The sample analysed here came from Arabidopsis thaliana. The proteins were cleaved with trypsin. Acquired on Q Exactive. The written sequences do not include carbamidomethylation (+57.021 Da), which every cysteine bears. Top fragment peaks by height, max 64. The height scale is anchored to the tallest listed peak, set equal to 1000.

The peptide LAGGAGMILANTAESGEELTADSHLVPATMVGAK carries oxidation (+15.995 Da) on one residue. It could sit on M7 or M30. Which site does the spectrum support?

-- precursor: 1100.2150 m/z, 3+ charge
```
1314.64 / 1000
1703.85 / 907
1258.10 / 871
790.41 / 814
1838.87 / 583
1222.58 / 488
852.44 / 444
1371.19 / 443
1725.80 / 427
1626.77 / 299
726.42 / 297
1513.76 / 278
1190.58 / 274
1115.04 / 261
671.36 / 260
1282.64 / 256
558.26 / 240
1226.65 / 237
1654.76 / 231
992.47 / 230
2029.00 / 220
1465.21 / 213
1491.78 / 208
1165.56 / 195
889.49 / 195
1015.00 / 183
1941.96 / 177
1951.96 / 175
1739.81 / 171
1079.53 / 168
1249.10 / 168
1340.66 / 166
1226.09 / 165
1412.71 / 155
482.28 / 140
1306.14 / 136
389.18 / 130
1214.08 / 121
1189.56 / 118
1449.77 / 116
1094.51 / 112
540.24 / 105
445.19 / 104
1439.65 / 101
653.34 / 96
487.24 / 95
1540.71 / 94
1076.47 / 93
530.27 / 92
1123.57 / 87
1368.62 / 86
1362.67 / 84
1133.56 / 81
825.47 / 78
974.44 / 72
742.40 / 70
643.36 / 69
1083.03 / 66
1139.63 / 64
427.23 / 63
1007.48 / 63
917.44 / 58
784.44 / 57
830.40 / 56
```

A modification at M30 accounts for y8 at 790.41, y25(2+) at 1258.10 and y26(2+) at 1314.64, whereas one at M7 does not. The modification is placed on M30, which gives LAGGAGMILANTAESGEELTADSHLVPATM[Oxidation]VGAK.

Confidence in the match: 99%
Ions assigned: [(1314.64, "y26(2+)"), (1258.10, "y25(2+)"), (790.41, "y8"), (1222.58, "y24(2+)"), (1371.19, "y27(2+)"), (726.42, "y8-64"), (1513.76, "y15"), (1190.58, "y24-64(2+)"), (1115.04, "y22(2+)"), (671.36, "b8"), (1282.64, "y26-64(2+)"), (558.26, "b7"), (1226.65, "y12"), (1654.76, "b18-18"), (2029.00, "y20"), (1465.21, "y29(2+)"), (1165.56, "y23(2+)"), (889.49, "y9"), (1015.00, "y20(2+)"), (1941.96, "y19"), (1079.53, "y21(2+)"), (1249.10, "y25-18(2+)"), (1340.66, "b15-17"), (1412.71, "y14"), (1306.14, "y26-17(2+)"), (1214.08, "y24-17(2+)"), (1449.77, "y15-64"), (653.34, "b8-18"), (530.27, "a7"), (1362.67, "y27-17(2+)"), (1133.56, "y23-64(2+)"), (643.36, "a8"), (1083.03, "y22-64(2+)"), (1139.63, "y11"), (427.23, "b6"), (784.44, "b9")]